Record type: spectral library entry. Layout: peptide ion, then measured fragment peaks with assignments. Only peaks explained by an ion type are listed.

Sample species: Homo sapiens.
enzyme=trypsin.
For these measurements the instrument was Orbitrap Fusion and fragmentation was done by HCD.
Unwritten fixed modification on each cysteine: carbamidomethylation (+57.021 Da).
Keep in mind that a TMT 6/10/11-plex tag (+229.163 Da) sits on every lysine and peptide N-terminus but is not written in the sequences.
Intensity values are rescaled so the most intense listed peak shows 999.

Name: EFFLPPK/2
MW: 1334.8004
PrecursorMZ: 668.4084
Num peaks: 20
120.081 109 immonium F
230.170 301 cleaved tag
331.218 58 a1
359.213 196 b1
376.276 428 y1
473.329 328 y2
478.286 45 a2
506.281 211 b2
552.373 32 y3-H2O
570.382 999 y3
625.355 95 a3
653.350 493 b3
659.401 33 prec-H2O²⁺
683.467 131 y4
738.439 107 a4
766.435 605 b4
830.540 40 y5
863.486 27 b5
960.545 19 b6
977.603 80 y6
Assignment confidence: confident

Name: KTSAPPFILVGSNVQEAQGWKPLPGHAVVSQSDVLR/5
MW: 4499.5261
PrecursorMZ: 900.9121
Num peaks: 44
110.071 71 immonium H
175.119 72 y1
230.170 134 cleaved tag
358.172 61 int. VGSN
387.271 127 y3
423.776 204 b4²⁺
472.302 240 b5²⁺
594.363 668 b7²⁺
601.365 68 int. GWK
650.905 999 b8²⁺
682.868 95 y13²⁺
683.369 108 y13²⁺ iso1
707.448 815 b9²⁺
717.390 57 y6
756.982 211 b10²⁺
775.509 49 b3
785.493 138 b11²⁺
804.421 282 y7
818.549 68 a4
820.501 48 b12-NH3²⁺
829.011 54 b12²⁺
829.512 63 b4-NH3
846.547 273 b4
877.027 56 b13-H2O²⁺
886.030 90 b13²⁺
886.534 111 b13²⁺ iso1
903.490 336 y8
935.565 71 b14²⁺
966.571 66 y16²⁺
1002.560 298 y9
1059.606 51 y17²⁺
1073.595 283 y10
1088.117 176 y18²⁺
1143.639 70 y19-NH3²⁺
1152.145 73 y19²⁺
1187.663 136 y20²⁺
1252.185 86 y21²⁺
1252.687 151 y21²⁺ iso1
1267.684 72 y12
1300.812 63 b8
1307.706 52 y22-NH3²⁺
1316.214 103 y22²⁺
1364.728 226 y13
1574.867 189 y15
Assignment confidence: confident